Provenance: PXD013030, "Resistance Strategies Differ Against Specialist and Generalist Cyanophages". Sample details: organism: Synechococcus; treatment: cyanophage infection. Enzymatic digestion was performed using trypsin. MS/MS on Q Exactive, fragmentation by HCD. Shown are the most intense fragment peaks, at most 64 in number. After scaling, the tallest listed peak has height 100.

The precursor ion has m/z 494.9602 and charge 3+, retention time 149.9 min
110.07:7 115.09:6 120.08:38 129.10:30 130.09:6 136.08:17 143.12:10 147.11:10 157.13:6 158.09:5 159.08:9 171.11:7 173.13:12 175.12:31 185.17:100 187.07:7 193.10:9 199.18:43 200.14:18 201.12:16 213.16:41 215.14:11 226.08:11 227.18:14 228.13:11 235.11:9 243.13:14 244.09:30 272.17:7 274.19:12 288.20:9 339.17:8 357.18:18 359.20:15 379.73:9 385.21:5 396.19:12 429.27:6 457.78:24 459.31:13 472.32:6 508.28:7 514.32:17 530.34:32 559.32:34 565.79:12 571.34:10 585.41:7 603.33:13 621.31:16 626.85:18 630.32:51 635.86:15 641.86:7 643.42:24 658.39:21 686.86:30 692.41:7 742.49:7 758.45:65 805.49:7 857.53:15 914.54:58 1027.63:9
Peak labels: y1 +R = 175.12 | y2 +V = 274.19 | y3 +K[+57.0215] = 459.31 | y4 +A = 530.34 | y5 +L = 643.42 | y6 +D = 758.45 | y6^2 = 379.73 | y7 +V = 857.53 | y7^2 = 429.27 | y8 +G = 914.54 | y8^2 = 457.78 | y9 +L = 1027.63 | y9^2 = 514.32 | y10^2 +N = 571.34 | y11^2 +E = 635.86 | y12^2 +L = 692.41 | b2 +VL = 213.16 | y1-NH3 = 158.09 | y11-H2O^2 = 626.85 | a2 = 185.17 | int LG-CO = 143.12 | int LG = 171.11 | int NL-CO = 200.14 | int LE-CO = 215.14 | int EN-H2O = 226.08 | int NL = 228.13 | int LE = 243.13 | int EN = 244.09 | int LEN-H2O = 339.17 | int LEN = 357.18 | int LGVD = 385.21
Ranked matches:
#1 VLENLGVDLAK[+57.0215]VR [highly likely]
Chemical formula: C65H115N19O20
Theoretical neutral mass: 1481.8566 Da
Mass error: +1.5 ppm
Matched intensity: 57%
Cleavages seen: 12 of 12
Order not shown by the fragments: none